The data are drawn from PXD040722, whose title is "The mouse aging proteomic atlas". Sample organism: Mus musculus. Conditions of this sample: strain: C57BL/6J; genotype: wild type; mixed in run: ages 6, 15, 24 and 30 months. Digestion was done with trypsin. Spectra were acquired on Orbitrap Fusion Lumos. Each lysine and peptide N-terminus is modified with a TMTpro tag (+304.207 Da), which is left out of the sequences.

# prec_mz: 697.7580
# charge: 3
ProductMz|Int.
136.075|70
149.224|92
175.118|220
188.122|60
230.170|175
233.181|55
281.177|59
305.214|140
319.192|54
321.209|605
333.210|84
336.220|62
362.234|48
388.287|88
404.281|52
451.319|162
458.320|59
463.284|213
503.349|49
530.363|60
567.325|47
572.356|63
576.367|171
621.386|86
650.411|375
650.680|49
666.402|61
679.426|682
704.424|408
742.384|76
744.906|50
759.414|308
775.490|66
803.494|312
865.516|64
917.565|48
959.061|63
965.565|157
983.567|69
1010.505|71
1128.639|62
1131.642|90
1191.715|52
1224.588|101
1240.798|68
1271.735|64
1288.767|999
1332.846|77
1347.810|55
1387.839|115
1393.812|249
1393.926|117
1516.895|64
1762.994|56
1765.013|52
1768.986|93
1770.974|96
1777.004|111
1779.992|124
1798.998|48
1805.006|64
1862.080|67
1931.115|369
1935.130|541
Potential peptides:
1. GTLQVPKPFSGPVR, very strong
PTMs: only the fixed ones
Molecular formula: C84[13C]14H161N21[15N]4O24
Theoretical neutral mass: 2090.2497 Da
Cleavages seen: 8 of 13
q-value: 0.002
Observed mass: 2090.252 Da
Matched peaks: y1 175.118, y7 759.414, y8 1191.715, y9 1288.767, y10 1387.839, y13^2 865.516, b1 362.234, b2 463.284, b3 576.367, b4 704.424, b5 803.494, b7 1332.846, y7-NH3 742.384, y9-NH3 1271.735, intact tag 305.214